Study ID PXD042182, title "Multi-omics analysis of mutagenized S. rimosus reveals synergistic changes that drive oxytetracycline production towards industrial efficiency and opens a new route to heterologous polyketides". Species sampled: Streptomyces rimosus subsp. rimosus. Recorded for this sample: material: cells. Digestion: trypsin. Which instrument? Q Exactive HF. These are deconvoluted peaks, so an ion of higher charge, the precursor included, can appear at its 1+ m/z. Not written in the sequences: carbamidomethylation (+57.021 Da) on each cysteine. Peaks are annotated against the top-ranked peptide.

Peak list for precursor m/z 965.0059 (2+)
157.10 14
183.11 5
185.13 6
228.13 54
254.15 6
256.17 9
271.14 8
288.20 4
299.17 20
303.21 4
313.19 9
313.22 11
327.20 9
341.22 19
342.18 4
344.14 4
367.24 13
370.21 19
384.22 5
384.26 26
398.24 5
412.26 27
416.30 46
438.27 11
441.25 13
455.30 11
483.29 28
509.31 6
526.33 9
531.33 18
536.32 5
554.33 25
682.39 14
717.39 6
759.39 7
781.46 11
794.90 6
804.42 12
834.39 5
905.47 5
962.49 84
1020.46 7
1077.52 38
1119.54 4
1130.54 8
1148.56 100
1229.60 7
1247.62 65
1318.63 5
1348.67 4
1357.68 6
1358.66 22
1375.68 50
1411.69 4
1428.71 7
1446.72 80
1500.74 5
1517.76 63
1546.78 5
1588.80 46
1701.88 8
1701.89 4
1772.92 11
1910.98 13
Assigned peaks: b2 at 157.10; AL internal at 185.13; b3 at 228.13; ALA internal at 256.17; AAQ internal at 271.14; AQV internal at 299.17; y2 at 303.21; a4 at 313.22; ALAA internal at 327.20; b4 at 341.22; AAAQ internal at 342.18; DDL internal at 344.14; AAQV internal at 370.21; a5 at 384.26; b5 at 412.26; y3 at 416.30; a6 at 455.30; b6 at 483.29; a7 at 526.33; y4 at 531.33; b7-H2O at 536.32; b7 at 554.33; b8 at 682.39; y6 at 717.39; y15++ at 759.39; b9 at 781.46; y16++ at 794.90; y7 at 804.42; y8 at 905.47; y9 at 962.49; y10 at 1077.52; y11-H2O at 1130.54; y11 at 1148.56; y12 at 1247.62; y13-H2O at 1357.68; y13-NH3 at 1358.66; y13 at 1375.68; y14-H2O at 1428.71; y14 at 1446.72; y15-NH3 at 1500.74; y15 at 1517.76; y16 at 1588.80; y17 at 1701.88; y18 at 1772.92
Top candidate: GVALAAAQVADGTSADDLRK, 0.99
Mods: none
Chemical formula: C80H137N25O30
Calculated monoisotopic mass: 1927.9963 Da
Matched intensity: 88%
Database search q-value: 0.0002
Species: Streptomyces rimosus